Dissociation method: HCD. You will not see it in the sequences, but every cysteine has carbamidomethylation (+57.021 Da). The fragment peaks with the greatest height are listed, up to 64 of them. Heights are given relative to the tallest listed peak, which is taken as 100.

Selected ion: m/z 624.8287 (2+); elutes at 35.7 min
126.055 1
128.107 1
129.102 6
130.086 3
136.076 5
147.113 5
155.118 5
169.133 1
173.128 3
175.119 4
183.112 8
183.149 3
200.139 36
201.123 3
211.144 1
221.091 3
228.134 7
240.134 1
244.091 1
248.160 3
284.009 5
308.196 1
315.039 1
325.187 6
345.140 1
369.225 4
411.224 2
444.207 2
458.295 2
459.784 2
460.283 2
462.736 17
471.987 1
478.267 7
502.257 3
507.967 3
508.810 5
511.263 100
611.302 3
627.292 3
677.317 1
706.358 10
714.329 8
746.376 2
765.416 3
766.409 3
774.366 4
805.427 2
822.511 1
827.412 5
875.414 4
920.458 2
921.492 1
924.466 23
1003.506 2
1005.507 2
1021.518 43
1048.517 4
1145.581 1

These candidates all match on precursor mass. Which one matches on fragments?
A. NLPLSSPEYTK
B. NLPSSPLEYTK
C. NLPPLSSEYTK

Select C (NLPPLSSEYTK). b and y ions with a match: 9 for A, 9 for B and 12 for C.

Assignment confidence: 99%
Peak identities: y9²⁺ at 511.26, y9 at 1021.52, a2 at 200.14, y8 at 924.47, y8²⁺ at 462.74, y6 at 714.33, internal-LS-H2O at 183.11, b2 at 228.13, b3 at 325.19, y1-H2O at 129.10, y7 at 827.41, immonium Y at 136.08, y1 at 147.11, internal-LS at 201.12, internal-LP-CO at 183.15, y1-NH3 at 130.09, internal-LS-CO at 173.13, internal-PPLSSE at 611.30, y5 at 627.29, y9-H2O²⁺ at 502.26, y2 at 248.16, y9-H2O at 1003.51, y3 at 411.22, internal-LP at 211.14, internal-LPP at 308.20, internal-PLSSEY at 677.32